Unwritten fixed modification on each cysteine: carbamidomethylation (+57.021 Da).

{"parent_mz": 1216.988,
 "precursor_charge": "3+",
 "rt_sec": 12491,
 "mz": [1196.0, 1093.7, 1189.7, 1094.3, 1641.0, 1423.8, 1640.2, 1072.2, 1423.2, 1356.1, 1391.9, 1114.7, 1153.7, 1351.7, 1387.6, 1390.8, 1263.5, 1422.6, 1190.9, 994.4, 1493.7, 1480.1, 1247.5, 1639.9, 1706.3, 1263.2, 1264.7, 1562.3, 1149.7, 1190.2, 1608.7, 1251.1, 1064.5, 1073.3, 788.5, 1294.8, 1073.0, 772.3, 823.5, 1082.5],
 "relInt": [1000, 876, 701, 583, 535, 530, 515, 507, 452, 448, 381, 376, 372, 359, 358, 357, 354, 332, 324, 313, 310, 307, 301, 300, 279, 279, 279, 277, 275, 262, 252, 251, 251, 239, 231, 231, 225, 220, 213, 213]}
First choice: VGTLPSHLAALM[+15.9949]QTNINVQTLLTEAILTENRDR, probability 60%
Peak assignments:
* 1093.7 = y29^3+
* 1351.7 = y23^2+
* 1387.6 = y24^2+
* 1423.2 = y25^2+
* 1640.2 = y29^2+

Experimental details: The analysed material came from Escherichia coli. Sample details: material: cells. Enzymatic digestion was performed using trypsin. Instrument: LTQ Orbitrap Elite. MS2 resolution: low (0.5 m/z tolerance).